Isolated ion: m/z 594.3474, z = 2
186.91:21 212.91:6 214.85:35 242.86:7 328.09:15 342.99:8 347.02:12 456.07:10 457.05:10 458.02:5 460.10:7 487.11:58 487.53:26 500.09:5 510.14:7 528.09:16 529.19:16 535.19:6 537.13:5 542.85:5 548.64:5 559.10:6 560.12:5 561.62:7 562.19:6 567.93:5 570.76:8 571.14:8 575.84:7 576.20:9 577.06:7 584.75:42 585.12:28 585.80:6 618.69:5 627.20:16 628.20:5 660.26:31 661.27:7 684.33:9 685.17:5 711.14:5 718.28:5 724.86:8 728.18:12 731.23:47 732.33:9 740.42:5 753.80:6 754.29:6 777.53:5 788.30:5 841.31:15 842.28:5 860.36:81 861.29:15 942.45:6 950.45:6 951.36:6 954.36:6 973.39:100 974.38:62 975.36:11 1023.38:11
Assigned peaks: y3 = 347.02, y4 = 460.10, y6 = 660.26, y7 = 731.23, y8 = 860.36, y9 = 973.39, y9^2+ = 487.11, b2 = 214.85, b3 = 328.09, b4 = 457.05, b5 = 528.09, b7 = 728.18, b8 = 841.31, b9 = 942.45, b5-H2O = 510.14, b10-H2O = 1023.38, a2 = 186.91, a5 = 500.09, p-H2O^2+ = 585.12, y6 isotope = 661.27, y7 isotope = 732.33, y8 isotope = 861.29, y9 isotope = 974.38
What it could be:
* TLIEAAEITVK [very high]
Modified residues: none
Monoisotopic mass: 1186.6809 Da
Mass error: -0.6 ppm
Matched intensity: 65%
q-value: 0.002
Neutral mass: 1186.680 Da
Order not fixed by the main ion series: T1-L2, A6-E7, V10-K11

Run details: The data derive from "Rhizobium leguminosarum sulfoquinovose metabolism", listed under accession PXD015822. Source organism: Rhizobium cf. leguminosarum. Whole-cell lysates in SDS buffer, acetone precipitation, urea/thiourea resuspension, TCEP reduction, chloroacetamide alkylation, overnight trypsin digestion, C18 StageTip cleanup; label-free DDA on LTQ Orbitrap Elite. Experimental condition: material: whole cell lysate; treatment: sulfoquinovose. Cleavage enzyme: trypsin. The instrument was LTQ Orbitrap Elite, and the fragmentation method was CID. The fragment scans are low resolution (about ±0.5 m/z).